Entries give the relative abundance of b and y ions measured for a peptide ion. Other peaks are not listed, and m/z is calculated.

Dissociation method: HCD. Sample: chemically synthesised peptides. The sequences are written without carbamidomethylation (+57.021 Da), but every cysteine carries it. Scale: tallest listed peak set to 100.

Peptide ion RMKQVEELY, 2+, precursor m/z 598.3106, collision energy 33
182.081 57 y1
272.655 7 b4++
288.149 16 b2
295.165 38 y2
322.189 9 b5++
386.710 18 b6++
416.244 17 b3
424.208 1 y3
451.232 65 b7++
507.774 53 b8++
544.302 36 b4
643.371 31 b5
772.413 53 b6
901.456 100 b7
1014.540 17 b8

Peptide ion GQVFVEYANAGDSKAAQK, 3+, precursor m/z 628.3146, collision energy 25
147.113 2 y1
186.087 64 b2
275.171 1 y2
285.156 27 b3
346.208 2 y3
417.246 2 y4
432.224 5 b4
495.254 3 y10++
530.773 5 y11++
531.293 3 b5
612.304 16 y12++
632.373 2 y6
676.826 38 y13++
726.360 47 y14++
799.894 100 y15++
804.421 6 y8
849.428 61 y16++
875.458 3 y9
989.501 4 y10
1060.538 2 y11
1223.601 1 y12

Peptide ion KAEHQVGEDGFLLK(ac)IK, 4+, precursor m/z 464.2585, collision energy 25
147.113 4 y1
260.197 10 y2
272.197 10 y4++
297.653 1 b5++
328.739 12 y5++
347.188 1 b6++
375.698 1 b7++
430.302 43 y3
440.220 5 b8++
466.241 2 b4
497.733 10 b9++
526.244 100 b10++
543.386 93 y4
594.299 2 b5
599.778 77 b11++
656.320 19 b12++
656.471 35 y5
693.368 4 b6
712.862 3 b13++
803.539 1 y6
1051.480 9 b10
1198.549 3 b11

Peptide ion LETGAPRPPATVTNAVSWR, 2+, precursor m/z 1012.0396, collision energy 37
175.119 69 y1
243.134 72 b2
361.198 11 y2
401.203 21 b4
448.230 13 y3
472.240 22 b5
547.299 7 y4
618.336 11 y5
646.354 6 b13++
649.846 79 y12++
725.394 46 b7
732.379 11 y6
738.894 12 b15++
776.423 22 y14++
833.426 18 y7
840.452 7 y16++
890.976 58 y17++
990.537 60 b10
1033.542 11 y9
1104.580 11 y10
1201.632 22 y11
1298.685 100 y12
1405.743 7 b14
1476.781 6 b15
1575.849 8 b16
1662.881 8 b17

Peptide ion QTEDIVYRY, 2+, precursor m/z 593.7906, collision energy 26
182.081 4 y1
230.114 11 b2
338.182 18 y2
359.156 2 b3
474.183 4 b4
501.246 63 y3
503.254 12 b8++
587.267 3 b5
600.314 100 y4
713.398 30 y5
828.425 34 y6
957.468 41 y7
1058.515 12 y8

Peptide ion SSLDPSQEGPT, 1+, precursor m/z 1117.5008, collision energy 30
217.118 17 y2
274.140 6 y3
403.182 21 y4
531.241 15 y5
715.326 100 y7
844.368 40 b8
901.390 14 b9

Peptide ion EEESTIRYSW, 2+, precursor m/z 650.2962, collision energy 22
205.097 96 y1
259.092 44 b2
292.129 57 y2
388.135 16 b3
413.216 2 y6++
455.193 23 y3
456.732 4 y7++
475.167 5 b4
504.735 2 b8++
521.254 11 y8++
548.251 13 b9++
576.215 5 b5
585.775 3 y9++
611.294 100 y4
689.299 4 b6
724.378 73 y5
825.425 60 y6
845.400 26 b7
912.457 90 y7
1008.463 25 b8
1041.500 83 y8
1095.495 48 b9

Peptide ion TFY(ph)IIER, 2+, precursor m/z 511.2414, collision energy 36
175.119 33 y1
249.123 12 b2
304.162 18 y2
417.246 22 y3
460.717 11 y6++
492.153 11 b3
530.330 42 y4
605.237 1 b4
773.359 100 y5
920.428 17 y6

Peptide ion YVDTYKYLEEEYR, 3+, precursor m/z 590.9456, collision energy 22
263.139 18 b2
338.182 2 y2
378.166 3 b3
467.225 2 y3
565.280 2 y8++
596.267 4 y4
646.812 4 y9++
697.335 7 y10++
725.310 4 y5
754.849 100 y11++
804.383 10 y12++
838.394 1 y6
933.435 1 b7
1001.457 2 y7

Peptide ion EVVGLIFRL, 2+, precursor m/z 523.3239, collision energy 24
132.102 2 y1
229.118 49 b2
288.203 9 y2
328.187 12 b3
331.223 2 y5++
359.734 2 y6++
385.208 5 b4
409.268 34 y7++
435.271 46 y3
457.777 6 b8++
458.803 1 y8++
498.292 8 b5
548.355 82 y4
611.376 3 b6
661.440 18 y5
718.461 100 y6
817.529 82 y7
916.598 1 y8

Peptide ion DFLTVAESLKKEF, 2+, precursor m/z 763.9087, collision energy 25
166.086 14 y1
263.103 54 b2
295.129 8 y2
376.187 33 b3
423.224 37 y3
476.261 3 y8++
477.234 42 b4
525.795 7 y9++
551.319 21 y4
576.319 49 y10++
632.861 51 y11++
647.340 12 b6
664.403 7 y5
681.369 100 b12++
706.395 36 y12++
751.435 27 y6
776.383 8 b7
863.415 4 b8
880.477 32 y7
951.515 83 y8
1050.583 41 y9
1151.631 39 y10
1232.688 19 b11
1264.715 6 y11

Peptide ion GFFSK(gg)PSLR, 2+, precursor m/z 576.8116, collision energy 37
175.119 14 y1
205.097 13 b2
288.203 3 y2
352.166 4 b3
357.716 4 y5++
375.235 3 y3
401.233 4 y6++
472.288 100 y4
714.426 19 y5
801.458 67 y6
948.526 42 y7